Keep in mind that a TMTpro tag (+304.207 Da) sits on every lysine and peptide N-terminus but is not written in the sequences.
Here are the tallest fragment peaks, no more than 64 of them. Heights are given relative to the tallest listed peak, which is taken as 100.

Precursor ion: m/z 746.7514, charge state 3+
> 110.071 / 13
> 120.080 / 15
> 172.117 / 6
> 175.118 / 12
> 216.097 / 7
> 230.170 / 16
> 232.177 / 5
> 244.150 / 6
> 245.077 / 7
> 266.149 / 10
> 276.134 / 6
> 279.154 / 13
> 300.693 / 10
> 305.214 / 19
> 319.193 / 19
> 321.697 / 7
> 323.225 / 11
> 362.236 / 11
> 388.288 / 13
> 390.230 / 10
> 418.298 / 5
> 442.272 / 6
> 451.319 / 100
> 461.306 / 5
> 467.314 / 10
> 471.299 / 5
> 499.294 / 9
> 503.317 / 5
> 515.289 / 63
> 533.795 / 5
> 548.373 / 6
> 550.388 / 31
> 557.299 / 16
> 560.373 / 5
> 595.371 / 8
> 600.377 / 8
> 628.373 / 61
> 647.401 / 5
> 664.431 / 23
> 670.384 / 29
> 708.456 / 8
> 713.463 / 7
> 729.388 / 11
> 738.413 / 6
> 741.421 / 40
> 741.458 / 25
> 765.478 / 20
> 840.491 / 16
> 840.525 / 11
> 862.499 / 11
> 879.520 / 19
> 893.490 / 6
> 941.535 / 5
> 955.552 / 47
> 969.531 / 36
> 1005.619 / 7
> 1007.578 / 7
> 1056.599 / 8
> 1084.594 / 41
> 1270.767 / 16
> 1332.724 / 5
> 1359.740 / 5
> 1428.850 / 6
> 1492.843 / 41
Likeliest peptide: GH(+15.99)ILVDEFQNTNVK
Probability correct: 75%
What each peak is: imm(H) (110.071); imm(F) (120.080); int NT (216.097); int DE (245.077); int FQ (276.134); cleaved tag (305.214); b1 (362.236); y1 (451.319); b2 (515.289); b7-18^2 (533.795); y2 (550.388); a3 (600.377); b3 (628.373); y3-17 (647.401); y3 (664.431); a4 (713.463); b4 (741.458); y4 (765.478); b5 (840.525); y5-17 (862.499); y5 (879.520); b6 (955.552); y6 (1007.578); a7 (1056.599); b7 (1084.594)

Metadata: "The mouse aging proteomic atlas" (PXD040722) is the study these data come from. Species of origin: Mus musculus. Conditions of this sample: strain: C57BL/6J; genotype: wild type; mixed in run: ages 6, 15, 24 and 30 months. Digestion protease: trypsin. Instrument = Orbitrap Fusion Lumos.